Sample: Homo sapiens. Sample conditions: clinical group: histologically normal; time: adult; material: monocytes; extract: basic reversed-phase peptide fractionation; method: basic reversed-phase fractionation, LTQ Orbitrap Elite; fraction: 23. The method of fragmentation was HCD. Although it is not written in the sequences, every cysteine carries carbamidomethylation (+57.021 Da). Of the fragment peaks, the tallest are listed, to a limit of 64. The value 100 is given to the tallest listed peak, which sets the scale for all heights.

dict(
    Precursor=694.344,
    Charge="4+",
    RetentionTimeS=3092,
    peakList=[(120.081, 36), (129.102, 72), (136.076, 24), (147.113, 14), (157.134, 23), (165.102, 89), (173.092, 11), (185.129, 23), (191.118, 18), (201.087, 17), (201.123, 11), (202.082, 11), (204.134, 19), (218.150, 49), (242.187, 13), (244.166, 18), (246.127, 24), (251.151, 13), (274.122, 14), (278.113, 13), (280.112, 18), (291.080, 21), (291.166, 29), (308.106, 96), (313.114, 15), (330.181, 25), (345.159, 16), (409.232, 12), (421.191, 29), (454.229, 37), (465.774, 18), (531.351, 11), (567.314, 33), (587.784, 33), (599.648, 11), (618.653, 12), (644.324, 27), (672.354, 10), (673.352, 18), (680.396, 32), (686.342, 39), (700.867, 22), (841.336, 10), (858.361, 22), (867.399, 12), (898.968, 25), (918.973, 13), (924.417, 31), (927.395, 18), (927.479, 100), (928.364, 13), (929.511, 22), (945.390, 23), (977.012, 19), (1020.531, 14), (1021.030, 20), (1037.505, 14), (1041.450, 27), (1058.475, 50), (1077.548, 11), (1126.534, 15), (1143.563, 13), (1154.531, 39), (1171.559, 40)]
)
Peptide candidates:
* FCLAENSVGPNATRPDDIHLLYSGK [very high]
Formula: C121H188N34O39S
Theoretical neutral mass: 2773.3494 Da
Protein's organism: Homo sapiens
Neutral mass: 2773.347 Da
Annotation:
- y(17)^2+, 927.479
- b(2), 308.106
- y(1)-18, 129.102
- y(4), 454.229
- Imm-F, 120.081
- y(5), 567.314
- y(6), 680.396
- y(3), 291.166
- b(3), 421.191
- y(16)^2+, 898.968
- int. CL-28, 246.127
- Imm-Y, 136.076
- int. LA, 185.129
- int. LA-28, 157.134
- y(19)^2+ isotope, 1021.030
- y(18)^2+, 977.012
- y(2), 204.134
- y(8)^2+, 465.774
- a(2), 280.112
- int. AE, 201.087
- int. CLA, 345.159
- y(19)^2+, 1020.531
- int. CL, 274.122
- y(1), 147.113
- y(10)-17, 1143.563
- y(17)-17^2+, 918.973
- int. IH, 251.151
- y(7)^2+, 409.232
- y(17)^3+, 618.653
- int. AT, 173.092
- y(20)^2+, 1077.548
- y(16)^3+, 599.648
- int. NS, 202.082